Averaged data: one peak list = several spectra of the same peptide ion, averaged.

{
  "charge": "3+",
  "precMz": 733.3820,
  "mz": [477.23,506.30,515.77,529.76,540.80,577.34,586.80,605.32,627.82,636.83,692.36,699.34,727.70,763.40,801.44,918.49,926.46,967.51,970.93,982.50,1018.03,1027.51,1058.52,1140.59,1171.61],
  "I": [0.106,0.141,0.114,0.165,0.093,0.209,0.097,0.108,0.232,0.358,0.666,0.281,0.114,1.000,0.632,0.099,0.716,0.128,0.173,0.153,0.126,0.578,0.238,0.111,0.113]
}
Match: YAELKPVPC(cam)ITYADAFALR, 99%
Molecular formula: C102H156N24O28S
Theoretical neutral mass: 2197.1242 Da
Backbone bonds with an ion: 12 of 18
Order not fixed by the main ion series: E3-L4, P6-V7, P8-C9, F16-R19
Fragment assignments: 477.23 b4, 506.30 y4, 529.76 b9²⁺, 577.34 y5, 605.32 b5, 627.82 b11-H2O²⁺, 636.83 b11²⁺, 692.36 y6, 699.34 y12²⁺, 727.70 precursor-NH3³⁺, 763.40 y7, 801.44 b7, 926.46 y8, 982.50 y17²⁺, 1018.03 y18²⁺, 1027.51 y9, 1058.52 b9, 1140.59 y10, 1171.61 b10

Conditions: The sample was obtained from Zea mays. These are CID spectra.